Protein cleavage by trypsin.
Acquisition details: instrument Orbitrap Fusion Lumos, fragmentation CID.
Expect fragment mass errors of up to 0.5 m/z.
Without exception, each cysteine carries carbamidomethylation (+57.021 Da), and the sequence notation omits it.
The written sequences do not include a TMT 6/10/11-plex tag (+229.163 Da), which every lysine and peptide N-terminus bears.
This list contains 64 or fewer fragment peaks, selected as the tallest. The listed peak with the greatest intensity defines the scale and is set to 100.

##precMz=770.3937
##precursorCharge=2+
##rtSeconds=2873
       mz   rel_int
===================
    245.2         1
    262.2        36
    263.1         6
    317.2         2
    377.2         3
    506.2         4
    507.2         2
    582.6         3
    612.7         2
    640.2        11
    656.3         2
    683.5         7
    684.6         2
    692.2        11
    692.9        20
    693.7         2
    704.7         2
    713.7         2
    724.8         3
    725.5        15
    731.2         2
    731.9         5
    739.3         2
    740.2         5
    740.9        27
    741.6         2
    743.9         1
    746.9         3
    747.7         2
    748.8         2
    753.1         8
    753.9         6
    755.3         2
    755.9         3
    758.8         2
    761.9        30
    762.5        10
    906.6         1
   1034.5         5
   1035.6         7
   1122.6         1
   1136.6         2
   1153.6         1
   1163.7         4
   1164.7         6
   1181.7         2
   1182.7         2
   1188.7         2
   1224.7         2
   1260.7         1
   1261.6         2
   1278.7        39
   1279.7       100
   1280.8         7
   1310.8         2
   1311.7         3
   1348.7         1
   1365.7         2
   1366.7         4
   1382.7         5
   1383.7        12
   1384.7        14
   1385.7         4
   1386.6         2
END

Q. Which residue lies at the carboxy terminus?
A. Arginine, R.

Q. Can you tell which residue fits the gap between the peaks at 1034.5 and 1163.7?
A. For a gap of 129.2, the match is glutamate (E), with residue mass 129.0.

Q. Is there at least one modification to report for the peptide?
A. No, none to report.

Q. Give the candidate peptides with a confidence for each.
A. SACKEEDSR
Estimated confidence: secure, 98%

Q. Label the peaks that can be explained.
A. y2 +SR at 262.2, y3 +D at 377.2, y4 +E at 506.2, b5 at 1034.5, b6 +E at 1163.7, b7 +D at 1278.7, b7++ at 640.2, b8++ +S at 683.5, b7-NH3 at 1261.6, y4 isotope at 507.2

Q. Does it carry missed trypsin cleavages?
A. 1: after K4.

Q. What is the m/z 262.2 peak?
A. Identity of m/z 262.2: y2 - the last 2 residues (SR), charge 1+.

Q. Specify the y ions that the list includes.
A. y2, y3 and y4.